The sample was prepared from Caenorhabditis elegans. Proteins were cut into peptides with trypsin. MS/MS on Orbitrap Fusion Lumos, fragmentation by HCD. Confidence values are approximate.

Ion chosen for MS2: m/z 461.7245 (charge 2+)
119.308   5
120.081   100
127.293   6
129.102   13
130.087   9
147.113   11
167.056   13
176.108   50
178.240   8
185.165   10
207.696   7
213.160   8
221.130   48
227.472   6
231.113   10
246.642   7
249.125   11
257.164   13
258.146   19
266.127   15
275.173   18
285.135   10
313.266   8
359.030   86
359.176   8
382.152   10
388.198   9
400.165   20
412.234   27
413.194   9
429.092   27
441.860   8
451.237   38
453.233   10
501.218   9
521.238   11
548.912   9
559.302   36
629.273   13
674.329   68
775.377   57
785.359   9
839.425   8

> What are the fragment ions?
y1 (147.113), y2 (275.173), y3 (412.234), y4 (559.302), y5 (674.329), y6 (775.377), b2 (249.125), y1-18 (129.102), y1-17 (130.087), y2-18 (257.164), y2-17 (258.146), b2-18 (231.113), a2 (221.130), int. HQ (266.127), int. FH (285.135), int. DFH (400.165), int. FHQ (413.194), F immonium (120.081)

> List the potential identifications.
FTDFHQK (prob. 99%)

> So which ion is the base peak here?
It is F immonium at m/z 120.081: the immonium ion of phenylalanine.

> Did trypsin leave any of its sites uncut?
No, none.

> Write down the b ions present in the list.
b2.